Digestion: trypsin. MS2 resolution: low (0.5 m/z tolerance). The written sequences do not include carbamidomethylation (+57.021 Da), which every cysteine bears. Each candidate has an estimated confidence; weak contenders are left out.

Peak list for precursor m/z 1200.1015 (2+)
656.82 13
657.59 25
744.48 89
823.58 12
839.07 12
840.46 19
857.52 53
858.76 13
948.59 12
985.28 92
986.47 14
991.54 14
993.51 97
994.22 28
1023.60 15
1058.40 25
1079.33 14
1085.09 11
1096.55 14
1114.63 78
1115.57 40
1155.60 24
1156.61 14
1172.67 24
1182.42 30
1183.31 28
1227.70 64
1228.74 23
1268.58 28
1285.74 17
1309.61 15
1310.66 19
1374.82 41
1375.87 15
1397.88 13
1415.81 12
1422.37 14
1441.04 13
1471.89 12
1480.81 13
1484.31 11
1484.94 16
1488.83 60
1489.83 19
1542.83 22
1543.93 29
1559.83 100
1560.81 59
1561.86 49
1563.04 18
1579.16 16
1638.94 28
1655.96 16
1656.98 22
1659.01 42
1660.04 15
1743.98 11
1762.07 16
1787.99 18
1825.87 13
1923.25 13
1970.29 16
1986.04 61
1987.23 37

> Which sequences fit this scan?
{"NGLEPTEVANFLEQLSTEIER[+10.0083]": 0.99}

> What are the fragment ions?
744.48 [y6+]; 823.58 [b8-NH3+]; 840.46 [b8+]; 857.52 [y7+]; 993.51 [y17++]; 1096.55 [y9-H2O+]; 1114.63 [y9+]; 1115.57 [y9+ 13C]; 1155.60 [b11-NH3+]; 1156.61 [b11-NH3+ 13C]; 1172.67 [b11+]; 1227.70 [y10+]; 1228.74 [y10+ 13C]; 1268.58 [b12-NH3+]; 1285.74 [b12+]; 1374.82 [y11+]; 1375.87 [y11+ 13C]; 1488.83 [y12+]; 1489.83 [y12+ 13C]; 1542.83 [b14+]; 1559.83 [y13+]; 1560.81 [y13+ 13C]; 1638.94 [b15-NH3+]; 1655.96 [b15+]; 1659.01 [y14+]; 1660.04 [y14+ 13C]; 1787.99 [y15+]; 1825.87 [b17-H2O+]; 1986.04 [y17+]; 1987.23 [y17+ 13C]

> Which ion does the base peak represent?
The annotation at m/z 1559.83 is y13+, which stands for the last 13 residues (ANFLEQLSTEIER), charge 1+.

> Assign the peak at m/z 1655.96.
The peak at m/z 1655.96 is the ion b15+, which here means the first 15 residues (NGLEPTEVANFLEQL), charge 1+.

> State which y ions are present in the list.
y6, y7, y9, y10, y11, y12, y13, y14, y15 and y17.